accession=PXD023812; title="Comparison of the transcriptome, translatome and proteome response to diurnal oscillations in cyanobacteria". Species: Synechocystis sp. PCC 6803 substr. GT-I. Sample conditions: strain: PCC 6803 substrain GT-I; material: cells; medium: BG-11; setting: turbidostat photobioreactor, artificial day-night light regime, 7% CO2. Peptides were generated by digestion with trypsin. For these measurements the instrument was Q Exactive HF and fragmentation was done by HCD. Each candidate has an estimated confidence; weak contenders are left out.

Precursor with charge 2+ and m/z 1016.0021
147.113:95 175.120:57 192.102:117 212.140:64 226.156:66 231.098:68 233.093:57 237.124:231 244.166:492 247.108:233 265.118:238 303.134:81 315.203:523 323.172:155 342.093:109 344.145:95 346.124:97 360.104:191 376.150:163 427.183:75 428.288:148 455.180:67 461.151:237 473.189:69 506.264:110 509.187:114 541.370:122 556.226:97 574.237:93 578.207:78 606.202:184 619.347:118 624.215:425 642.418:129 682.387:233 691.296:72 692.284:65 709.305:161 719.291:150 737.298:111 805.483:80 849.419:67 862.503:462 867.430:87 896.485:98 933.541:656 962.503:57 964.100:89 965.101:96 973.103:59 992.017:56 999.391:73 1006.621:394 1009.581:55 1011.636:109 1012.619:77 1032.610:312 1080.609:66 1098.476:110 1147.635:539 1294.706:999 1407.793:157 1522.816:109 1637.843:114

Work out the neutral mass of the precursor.
2029.990 Da, i.e. (m/z − 1.00728) × 2.

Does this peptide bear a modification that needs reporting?
The answer is no.

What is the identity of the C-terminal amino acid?
Lysine, K.

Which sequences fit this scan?
YTEDDIFDVAGYTLIAPK
Probability correct: 99%

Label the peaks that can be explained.
1294.706 = y12, 933.541 = y9, 1147.635 = y11, 315.203 = y3, 244.166 = y2, 862.503 = y8, 624.215 = b5, 1032.610 = y10, 265.118 = b2, 461.151 = int TEDD, 247.108 = b2-H2O, 237.124 = a2, 360.104 = int EDD, 606.202 = b5-H2O, 376.150 = b3-H2O, 709.305 = a6, 1407.793 = y13, 719.291 = b6-H2O, 428.288 = y4, 642.418 = y6, 541.370 = y5, 1637.843 = y15, 509.187 = b4, 737.298 = b6, 1522.816 = y14, 342.093 = int EDD-H2O, 346.124 = int TED, 344.145 = int DDI, 147.113 = y1, 805.483 = y7, 999.391 = b8, 473.189 = int EDDI, 231.098 = int TE, 226.156 = y2-H2O